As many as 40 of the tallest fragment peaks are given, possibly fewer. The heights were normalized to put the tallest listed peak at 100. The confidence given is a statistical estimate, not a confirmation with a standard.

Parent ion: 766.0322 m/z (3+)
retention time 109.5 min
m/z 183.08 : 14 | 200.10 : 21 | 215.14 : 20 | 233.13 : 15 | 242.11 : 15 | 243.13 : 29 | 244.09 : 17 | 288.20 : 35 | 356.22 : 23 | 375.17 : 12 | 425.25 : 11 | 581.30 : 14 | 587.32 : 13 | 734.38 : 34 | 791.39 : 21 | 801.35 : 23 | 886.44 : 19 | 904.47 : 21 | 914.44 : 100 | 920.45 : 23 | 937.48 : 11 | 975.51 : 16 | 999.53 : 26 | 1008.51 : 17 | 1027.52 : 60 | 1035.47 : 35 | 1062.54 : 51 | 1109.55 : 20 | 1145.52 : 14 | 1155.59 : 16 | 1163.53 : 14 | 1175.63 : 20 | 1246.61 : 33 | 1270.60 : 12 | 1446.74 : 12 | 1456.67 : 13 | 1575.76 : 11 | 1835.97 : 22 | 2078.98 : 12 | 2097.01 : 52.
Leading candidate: AQPYNFESLHTALQDTFASR
Reliability: probable, 90%
Close rivals: nothing close
Mods: none
Molecular formula: C102H150N28O33
Precursor error: -7.5 ppm
Source protein: Epithelial cell adhesion molecule (Epcam, O55159)
Position in protein: 154-173
Order not fixed by the main ion series: A1-Q2, P3-F6, S8-L9, L13-D15, T16-R20
Annotated peaks:
183.08 → b2-NH3
200.10 → b2
375.17 → internal-PYN
581.30 → y5
920.45 → y8-NH3
937.48 → y8
1008.51 → y9
1109.55 → y10
1246.61 → y11
1270.60 → b11-H2O
1446.74 → y13
1575.76 → y14
2078.98 → y18-H2O
2097.01 → y18
Likely also present: ELLLSAIDSVNAASK, charge 2, m/z 765.92; its peaks: b2 243.13, b3 356.22, y8 791.39, y9 904.47, y10 975.51, y11 1062.54, y12 1175.63

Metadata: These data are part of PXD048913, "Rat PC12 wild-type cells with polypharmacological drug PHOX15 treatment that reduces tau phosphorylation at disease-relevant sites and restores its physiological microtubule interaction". Biological source: Rattus norvegicus. The study tests whether the 2-phenyloxazole compound PHOX15, which inhibits tau aggregation and the tau kinases GSK3β and Cdk5, changes protein levels and phosphorylation in neuronal cells. Neuronally differentiated rat PC12 cells were treated with PHOX15 or DMSO carrier and analysed by label-free proteomics and TiO2-enriched phosphoproteomics. The proteins underwent trypsin digestion. Spectra were acquired on Q Exactive.